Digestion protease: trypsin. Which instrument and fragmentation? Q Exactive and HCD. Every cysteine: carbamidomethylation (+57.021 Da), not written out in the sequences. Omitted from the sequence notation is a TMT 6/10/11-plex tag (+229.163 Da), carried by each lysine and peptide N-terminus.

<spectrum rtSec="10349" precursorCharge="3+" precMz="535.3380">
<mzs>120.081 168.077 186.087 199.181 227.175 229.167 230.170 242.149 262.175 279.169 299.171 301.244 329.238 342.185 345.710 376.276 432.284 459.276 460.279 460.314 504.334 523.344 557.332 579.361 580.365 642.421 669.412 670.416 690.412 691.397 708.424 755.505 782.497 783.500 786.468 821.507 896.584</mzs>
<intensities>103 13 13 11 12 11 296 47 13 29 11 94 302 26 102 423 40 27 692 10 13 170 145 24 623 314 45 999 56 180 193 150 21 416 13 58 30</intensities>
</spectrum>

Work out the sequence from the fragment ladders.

The neutral mass of the precursor (m/z 535.3380, 3+) is 1602.992 Da.

y series read C-terminus first; origin at water plus a proton (19.018):
y1 376.276: +357.258 = K(+229.16)
y2 523.344: +147.068 = F
y3 580.365: +57.021 = G
y4 708.424: +128.059 = Q
y5 821.507: +113.083 = L/I
The gap from the last y ion to the whole peptide (MH+) is 782.49, which corresponds to an open gap

Starting from a proton (1.007), the b series reads from the N-terminus:
b1 329.238: +328.231 = V with the terminal +229.16
b2 460.279: +131.041 = M
b3 557.332: +97.053 = P
b4 670.416: +113.084 = L/I
b5 783.500: +113.084 = L/I
b6 896.584: +113.084 = L/I

VMPLIIQGFK, calculated mass 1602.994 Da, is the peptide that was matched. Caveat: nothing in these steps tells L from I.

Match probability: 99%
Marked peaks:
ion	m/z
b4+	670.416
b2+	460.279
y3+	580.365
y1+	376.276
b5+	783.500
a4+	642.421
b1+	329.238
intact tag	230.170
y4+	708.424
y4-NH3+	691.397
y2+	523.344
a5+	755.505
b3+	557.332
imm(F)	120.081
a1+	301.244
y5+	821.507
y4-H2O+	690.412
int IQ	242.149
a2+	432.284
b6+	896.584
int MPL	342.185
int QG	186.087
y2++	262.175
int LI	227.175
int LI-CO	199.181
int IQG	299.171